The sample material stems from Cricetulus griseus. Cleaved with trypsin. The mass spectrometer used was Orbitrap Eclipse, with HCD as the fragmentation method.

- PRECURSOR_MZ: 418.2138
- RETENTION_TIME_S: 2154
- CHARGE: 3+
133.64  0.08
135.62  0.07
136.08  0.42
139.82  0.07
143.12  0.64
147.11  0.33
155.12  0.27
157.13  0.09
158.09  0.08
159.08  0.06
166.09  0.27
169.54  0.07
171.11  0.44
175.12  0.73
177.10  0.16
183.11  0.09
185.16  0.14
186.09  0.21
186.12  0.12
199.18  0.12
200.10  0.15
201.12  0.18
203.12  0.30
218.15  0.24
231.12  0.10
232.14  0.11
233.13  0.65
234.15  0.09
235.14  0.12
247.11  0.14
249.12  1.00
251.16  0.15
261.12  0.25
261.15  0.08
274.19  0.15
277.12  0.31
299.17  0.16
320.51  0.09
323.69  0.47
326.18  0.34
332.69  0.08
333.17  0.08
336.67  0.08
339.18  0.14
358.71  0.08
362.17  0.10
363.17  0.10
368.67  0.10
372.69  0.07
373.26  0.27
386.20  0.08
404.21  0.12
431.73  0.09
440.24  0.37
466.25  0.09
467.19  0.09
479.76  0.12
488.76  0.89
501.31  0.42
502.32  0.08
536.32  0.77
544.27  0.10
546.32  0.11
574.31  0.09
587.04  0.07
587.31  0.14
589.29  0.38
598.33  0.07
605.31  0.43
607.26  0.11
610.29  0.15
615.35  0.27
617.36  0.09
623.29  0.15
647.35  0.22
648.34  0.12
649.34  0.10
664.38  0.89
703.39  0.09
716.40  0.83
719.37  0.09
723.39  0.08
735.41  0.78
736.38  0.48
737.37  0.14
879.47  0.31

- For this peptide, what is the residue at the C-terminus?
  Arginine, written R.

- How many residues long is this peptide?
  10 residues in total.

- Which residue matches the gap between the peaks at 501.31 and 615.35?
  Gap of 114.04 observed, consistent with residue mass 114.04 for asparagine (N).

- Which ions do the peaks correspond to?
  * 175.12 = y1
* 501.31 = y4
* 251.16 = y4++
* 615.35 = y5
* 716.40 = y6
* 358.71 = y6++
* 879.47 = y7
* 440.24 = y7++
* 488.76 = y8++
* 326.18 = y8+++
* 277.12 = b2
* 158.09 = y1-NH3
* 598.33 = y5-NH3
* 299.17 = y5-H2O++
* 479.76 = y8-H2O++
* 544.27 = y9-H2O++
* 249.12 = a2
* 362.17 = internal-PYT
* 136.08 = imm Y

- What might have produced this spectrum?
  FEPYTNPTKR
Confidence in the match: very strong
Likely interfering peptide: EAHEPLAVADAK/3 at m/z 417.55, with y1 147.11, y2 218.15, y3 333.17, y4 404.21, b4 467.19, y6 574.31